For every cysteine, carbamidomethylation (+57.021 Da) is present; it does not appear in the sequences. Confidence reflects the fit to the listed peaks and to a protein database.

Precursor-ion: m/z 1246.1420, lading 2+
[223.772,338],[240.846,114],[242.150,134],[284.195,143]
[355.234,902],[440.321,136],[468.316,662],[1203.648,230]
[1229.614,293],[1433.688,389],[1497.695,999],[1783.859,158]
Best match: GIIAIIQGEVPASETFDLSEVM(ox)R 0.60
What each peak is: 1497.695 [y13+]; 355.234 [b4+]; 468.316 [b5+]; 1433.688 [y13-CH4SO+]; 284.195 [b3+]; 440.321 [a5+]; 242.150 [int IQ]

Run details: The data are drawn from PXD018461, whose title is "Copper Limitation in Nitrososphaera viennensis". In terms of species, the sample is from Nitrososphaera viennensis EN76. Sample conditions: strain: EN76; material: cells; treatment: copper limitation (TETA chelator); time: 13 days; extract: TRIzol protein extract. Digestion protease: trypsin. The mass spectrometer was Q Exactive Plus. Where isotope peaks gave a fragment's charge, it was converted to its singly charged m/z.